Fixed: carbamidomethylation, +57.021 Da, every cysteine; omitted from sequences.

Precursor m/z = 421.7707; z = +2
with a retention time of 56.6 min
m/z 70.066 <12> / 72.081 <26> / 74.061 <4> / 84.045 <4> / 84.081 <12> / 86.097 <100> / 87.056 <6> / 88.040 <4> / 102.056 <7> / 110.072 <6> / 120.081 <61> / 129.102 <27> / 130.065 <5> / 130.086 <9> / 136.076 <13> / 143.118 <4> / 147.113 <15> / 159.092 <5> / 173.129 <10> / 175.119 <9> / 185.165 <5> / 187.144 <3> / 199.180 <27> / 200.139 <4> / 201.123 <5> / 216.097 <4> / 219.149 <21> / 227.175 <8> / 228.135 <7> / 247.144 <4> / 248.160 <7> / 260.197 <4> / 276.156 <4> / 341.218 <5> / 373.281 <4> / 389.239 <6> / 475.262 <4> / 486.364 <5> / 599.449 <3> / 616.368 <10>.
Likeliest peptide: IINLLEK
Certainty: fairly confident
PTMs: none
Elemental formula: C39H71N9O11
Theoretical neutral mass: 841.5273 Da
Precursor error: -0.5 ppm
Matched intensity: 50%
Measured neutral mass: 841.527 Da
Residues the ladder does not order: none
Ions assigned:
mz,ion
84.045,immonium E-H2O
84.081,immonium K-NH3
86.097,immonium L/I
87.056,immonium N
102.056,immonium E
129.102,y1-H2O
130.086,y1-NH3
147.113,y1
199.180,a2
227.175,b2
276.156,y2
341.218,b3
389.239,y3
616.368,y5

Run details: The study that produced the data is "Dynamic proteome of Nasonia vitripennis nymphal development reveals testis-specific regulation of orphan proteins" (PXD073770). The sample is from Nasonia vitripennis. Peptides were generated by digestion with trypsin. Instrument: Q Exactive HF.